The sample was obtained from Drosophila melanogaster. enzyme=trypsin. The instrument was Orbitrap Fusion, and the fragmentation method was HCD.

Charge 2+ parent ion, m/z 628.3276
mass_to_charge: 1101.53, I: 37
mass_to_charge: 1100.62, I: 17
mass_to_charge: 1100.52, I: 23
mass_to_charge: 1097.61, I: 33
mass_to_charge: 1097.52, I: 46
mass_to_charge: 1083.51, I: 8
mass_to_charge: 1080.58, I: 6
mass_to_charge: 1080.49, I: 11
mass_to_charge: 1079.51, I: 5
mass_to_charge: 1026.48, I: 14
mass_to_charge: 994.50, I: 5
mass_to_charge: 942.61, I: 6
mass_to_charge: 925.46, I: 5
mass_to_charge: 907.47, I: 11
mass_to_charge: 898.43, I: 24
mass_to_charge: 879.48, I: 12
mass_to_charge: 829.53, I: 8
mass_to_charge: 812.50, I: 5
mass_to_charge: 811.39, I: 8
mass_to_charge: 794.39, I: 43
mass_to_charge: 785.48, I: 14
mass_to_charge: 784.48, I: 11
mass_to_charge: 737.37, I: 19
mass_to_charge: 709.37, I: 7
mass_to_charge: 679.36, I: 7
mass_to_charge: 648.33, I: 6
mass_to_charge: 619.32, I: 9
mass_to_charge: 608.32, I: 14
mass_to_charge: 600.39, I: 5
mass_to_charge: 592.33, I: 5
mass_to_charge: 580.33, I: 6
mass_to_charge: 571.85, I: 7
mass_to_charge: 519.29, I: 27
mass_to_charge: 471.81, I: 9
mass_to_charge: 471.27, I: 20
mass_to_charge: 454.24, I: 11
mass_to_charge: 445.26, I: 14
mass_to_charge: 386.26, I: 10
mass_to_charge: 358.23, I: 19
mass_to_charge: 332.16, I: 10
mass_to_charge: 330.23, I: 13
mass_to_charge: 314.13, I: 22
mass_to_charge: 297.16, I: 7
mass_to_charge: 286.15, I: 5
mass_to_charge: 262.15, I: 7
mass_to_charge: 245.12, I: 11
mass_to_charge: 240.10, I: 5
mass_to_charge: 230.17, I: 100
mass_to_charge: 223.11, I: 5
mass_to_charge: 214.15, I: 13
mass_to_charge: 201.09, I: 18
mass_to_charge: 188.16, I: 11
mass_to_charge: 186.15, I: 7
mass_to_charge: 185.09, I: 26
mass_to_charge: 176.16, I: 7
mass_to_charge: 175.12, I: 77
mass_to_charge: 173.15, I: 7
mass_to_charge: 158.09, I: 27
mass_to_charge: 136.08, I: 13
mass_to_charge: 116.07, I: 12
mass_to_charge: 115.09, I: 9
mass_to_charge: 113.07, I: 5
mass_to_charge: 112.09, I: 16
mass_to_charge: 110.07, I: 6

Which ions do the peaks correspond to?
112.09 Imm-R-NH3
136.08 Imm-Y
158.09 y1-NH3
175.12 y1
230.17 whole tag
245.12 y2-NH3
262.15 y2
330.23 a1
332.16 y3-NH3
358.23 b1
445.26 b2
519.29 y5
580.33 a3
608.32 b3
619.32 parent-H2O++
648.33 y6
709.37 a4
737.37 b4
794.39 b5
811.39 y7
879.48 a6
898.43 y8
907.47 b6
994.50 b7

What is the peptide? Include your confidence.
(+229.16)-QSYEGLSSR (confident)

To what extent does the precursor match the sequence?
The m/z calculates to 628.3276, so the error is -0.1 ppm.

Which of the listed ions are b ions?
b1, b2, b3, b4, b5, b6 and b7.